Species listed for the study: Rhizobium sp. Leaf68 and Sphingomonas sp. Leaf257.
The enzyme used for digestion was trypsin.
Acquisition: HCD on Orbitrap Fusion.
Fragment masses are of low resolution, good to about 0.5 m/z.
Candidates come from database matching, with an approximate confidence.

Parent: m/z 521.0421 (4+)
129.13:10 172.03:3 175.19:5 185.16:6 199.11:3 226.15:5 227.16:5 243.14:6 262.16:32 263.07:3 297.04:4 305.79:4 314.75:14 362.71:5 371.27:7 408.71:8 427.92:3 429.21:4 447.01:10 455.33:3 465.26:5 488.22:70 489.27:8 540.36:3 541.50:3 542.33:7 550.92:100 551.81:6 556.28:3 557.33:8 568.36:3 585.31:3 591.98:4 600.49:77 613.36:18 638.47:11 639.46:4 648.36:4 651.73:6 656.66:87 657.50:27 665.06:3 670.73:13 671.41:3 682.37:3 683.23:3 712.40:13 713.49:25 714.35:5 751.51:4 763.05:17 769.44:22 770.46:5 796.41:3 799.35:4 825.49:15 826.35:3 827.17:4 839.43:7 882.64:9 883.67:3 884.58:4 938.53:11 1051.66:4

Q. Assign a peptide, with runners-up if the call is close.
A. AGSVNKVILVGNLGRDPESR
Probability correct: 0.99

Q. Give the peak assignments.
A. 129.13 b2, 175.19 y1, 262.16 y2, 408.71 y7++, 429.21 b5, 465.26 y8++, 488.22 y4, 489.27 y4 M+1, 540.36 b6-NH3, 550.92 y10++, 557.33 b6, 585.31 y5-H2O, 600.49 y11++, 638.47 b7-H2O, 656.66 y12++, 670.73 y19+++, 713.49 y13++, 751.51 b8-H2O, 763.05 y14++, 769.44 b8, 770.46 b8 M+1, 799.35 y7-NH3, 827.17 y15++, 882.64 b9, 883.67 b9 M+1

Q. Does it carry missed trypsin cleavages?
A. Yes, 2: after K6 and R15.

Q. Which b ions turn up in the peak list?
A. b2, b5, b6, b8 and b9.